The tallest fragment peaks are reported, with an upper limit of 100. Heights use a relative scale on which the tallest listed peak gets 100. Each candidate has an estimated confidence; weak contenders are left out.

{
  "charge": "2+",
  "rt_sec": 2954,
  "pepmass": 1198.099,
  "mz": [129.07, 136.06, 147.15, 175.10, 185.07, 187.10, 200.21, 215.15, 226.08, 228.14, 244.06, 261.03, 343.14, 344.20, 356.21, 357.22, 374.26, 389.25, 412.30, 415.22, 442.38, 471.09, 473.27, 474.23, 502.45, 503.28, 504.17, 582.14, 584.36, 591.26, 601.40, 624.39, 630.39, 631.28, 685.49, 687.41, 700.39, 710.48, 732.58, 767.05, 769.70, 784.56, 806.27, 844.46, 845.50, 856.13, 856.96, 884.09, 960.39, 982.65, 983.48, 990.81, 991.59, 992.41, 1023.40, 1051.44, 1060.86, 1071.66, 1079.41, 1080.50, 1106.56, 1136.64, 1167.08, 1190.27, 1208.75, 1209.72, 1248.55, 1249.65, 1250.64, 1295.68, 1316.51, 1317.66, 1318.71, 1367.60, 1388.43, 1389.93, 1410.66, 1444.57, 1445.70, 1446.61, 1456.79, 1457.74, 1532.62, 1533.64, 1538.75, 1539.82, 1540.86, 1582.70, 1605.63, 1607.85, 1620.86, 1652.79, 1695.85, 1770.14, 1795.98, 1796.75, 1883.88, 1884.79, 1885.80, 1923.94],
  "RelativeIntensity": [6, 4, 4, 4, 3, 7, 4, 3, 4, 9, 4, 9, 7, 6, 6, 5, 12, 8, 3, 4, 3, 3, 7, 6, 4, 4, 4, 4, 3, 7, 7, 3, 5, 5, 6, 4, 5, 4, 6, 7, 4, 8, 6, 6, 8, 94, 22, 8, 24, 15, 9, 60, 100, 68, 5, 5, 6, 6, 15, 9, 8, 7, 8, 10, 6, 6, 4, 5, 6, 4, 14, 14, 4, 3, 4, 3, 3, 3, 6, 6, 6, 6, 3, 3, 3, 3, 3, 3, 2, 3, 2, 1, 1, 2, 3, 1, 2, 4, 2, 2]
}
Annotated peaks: 129.07 = y1-H2O; 136.06 = imm Y; 147.15 = y1; 185.07 = b2; 228.14 = y2-H2O; 343.14 = a4; 356.21 = y3-H2O; 374.26 = y3; 473.27 = y4; 584.36 = y5-NH3; 601.40 = y5; 700.39 = y6; 845.50 = y7-H2O; 856.13 = y16²⁺; 1051.44 = a12; 1079.41 = b12; 1080.50 = b12+i; 1316.51 = y12; 1317.66 = y12+i; 1532.62 = b17; 1533.64 = b17+i; 1695.85 = b18
Ranked matches:
#1 LAGEGEAGEHGAPAGDLYVQVQVK (favoured, 75%)
Neutral mass: 2394.183 Da

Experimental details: Proteins were digested with trypsin. Acquisition details: instrument Orbitrap Fusion, fragmentation HCD. Fragments were measured at unit resolution, so match them within 0.5 m/z.